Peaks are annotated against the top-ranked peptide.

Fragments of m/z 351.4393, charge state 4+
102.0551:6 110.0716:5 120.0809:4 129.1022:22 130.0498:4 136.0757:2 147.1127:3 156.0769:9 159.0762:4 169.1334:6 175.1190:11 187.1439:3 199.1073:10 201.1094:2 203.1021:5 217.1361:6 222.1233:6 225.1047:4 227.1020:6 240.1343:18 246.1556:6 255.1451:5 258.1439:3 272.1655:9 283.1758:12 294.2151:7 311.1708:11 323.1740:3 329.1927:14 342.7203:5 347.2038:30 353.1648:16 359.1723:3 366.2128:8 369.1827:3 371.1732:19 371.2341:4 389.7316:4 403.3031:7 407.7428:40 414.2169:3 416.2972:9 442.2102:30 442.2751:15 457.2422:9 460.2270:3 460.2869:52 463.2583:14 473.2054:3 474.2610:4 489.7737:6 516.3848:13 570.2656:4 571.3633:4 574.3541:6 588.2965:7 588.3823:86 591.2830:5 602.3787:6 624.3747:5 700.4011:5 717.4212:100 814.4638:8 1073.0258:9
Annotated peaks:
717.4212 → y(6)
588.3823 → y(5)
460.2869 → y(4)
407.7428 → y(7)^2
442.2102 → b(4)-H2O
347.2038 → y(3)
371.1732 → b(3)-H2O
240.1343 → b(2)-H2O
442.2751 → y(4)-H2O
329.1927 → y(3)-H2O
463.2583 → y(8)-H2O^2
175.1190 → y(1)
199.1073 → EP-CO internal
272.1655 → y(7)^3
227.1020 → EP internal
246.1556 → y(2)
102.0551 → a(1)
700.4011 → y(6)-NH3
460.2270 → b(4)
258.1439 → b(2)
Best hit: EKMAEPEKLTAR 99%
Mods: none
Chemical formula: C59H103N17O20S
Calculated mass: 1401.7286 Da
Precursor error: -0.4 ppm
Explained intensity: 63%
Backbone bonds with an ion: 9 of 11
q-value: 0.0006
Species: Mus musculus
Measured neutral mass: 1401.728 Da
Order not fixed by the main ion series: E1-K2, M3-A4

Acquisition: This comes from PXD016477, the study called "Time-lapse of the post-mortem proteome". Species sampled: Mus musculus. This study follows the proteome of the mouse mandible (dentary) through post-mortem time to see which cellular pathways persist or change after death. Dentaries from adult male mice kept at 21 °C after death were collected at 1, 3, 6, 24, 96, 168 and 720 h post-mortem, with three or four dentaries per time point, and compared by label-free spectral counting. Sample details: strain: CBB6F1; material: mandible (dentary); genotype: wild type; treatment: post-mortem at 21 °C; time: 24 h post-mortem. The sample was digested using trypsin. Source instrument: Q Exactive.